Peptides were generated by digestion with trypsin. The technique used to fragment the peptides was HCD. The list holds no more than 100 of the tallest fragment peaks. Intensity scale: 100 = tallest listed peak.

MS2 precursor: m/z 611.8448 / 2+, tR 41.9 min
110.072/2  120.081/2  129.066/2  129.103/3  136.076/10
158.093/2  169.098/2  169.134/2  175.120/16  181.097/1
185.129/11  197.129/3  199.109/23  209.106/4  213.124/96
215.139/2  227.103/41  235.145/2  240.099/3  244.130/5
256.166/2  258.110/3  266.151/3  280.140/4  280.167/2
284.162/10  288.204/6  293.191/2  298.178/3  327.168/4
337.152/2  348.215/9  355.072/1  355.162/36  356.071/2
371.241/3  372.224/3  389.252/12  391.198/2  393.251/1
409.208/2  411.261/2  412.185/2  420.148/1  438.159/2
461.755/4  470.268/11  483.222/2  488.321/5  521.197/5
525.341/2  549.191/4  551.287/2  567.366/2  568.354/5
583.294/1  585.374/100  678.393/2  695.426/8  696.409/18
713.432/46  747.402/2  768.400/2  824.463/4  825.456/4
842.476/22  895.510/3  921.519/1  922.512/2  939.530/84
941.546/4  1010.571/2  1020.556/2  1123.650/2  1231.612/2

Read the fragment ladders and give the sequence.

Neutral mass 1221.675 Da (precursor m/z 611.8448, 2+).

y series, C-terminal end first, starting from the mass of water plus a proton (19.018):
y1 175.120: +156.102 = R
y2 288.204: +113.084 = L/I
y3 389.252: +101.048 = T
y4 488.321: +99.069 = V
y5 585.374: +97.053 = P
y6 713.432: +128.058 = Q
y7 842.476: +129.044 = E
y8 939.530: +97.054 = P
y9 1010.571: +71.041 = A
y10 1123.650: +113.079 = L/I
Delta (MH+ - last y): 99.03 = G with the terminal +42.01

The b ions, taken from the N-terminus, build up from a proton (1.007):
b(n) 213.124: +212.117 = a gap, left open
b(n) 284.162: +71.038 = A

Spectrum assigned to (+42.01)-GLAPEQPVTLR (calc. 1221.672 Da). Telling L from I takes more than these masses.

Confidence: 0.99
Peaks accounted for: y1-17 at 158.093, int AP at 169.098, int PV-28 at 169.134, y1 at 175.120, a2 at 185.129, int PV at 197.129, int PE-28 at 199.109, b2 at 213.124, int TL at 215.139, int PE at 227.103, int EQ-18 at 240.099, a3 at 256.166, int EQ at 258.110, b3-18 at 266.151, int PVT-18 at 280.167, b3 at 284.162, y2 at 288.204, y5(2+) at 293.191, int PVT at 298.178, int PEQ-18 at 337.152, y6-18(2+) at 348.215, int PEQ at 355.162, y3-18 at 371.241, y3-17 at 372.224, y3 at 389.252, int PVTL at 411.261, y8-17(2+) at 461.755, y8(2+) at 470.268, y4 at 488.321, int PEQPV at 551.287, y5-18 at 567.366, y5 at 585.374, y6-18 at 695.426, y6-17 at 696.409, y6 at 713.432, y7-18 at 824.463, y7-17 at 825.456, y7 at 842.476, y8-18 at 921.519, y8 at 939.530, y9 at 1010.571, y10 at 1123.650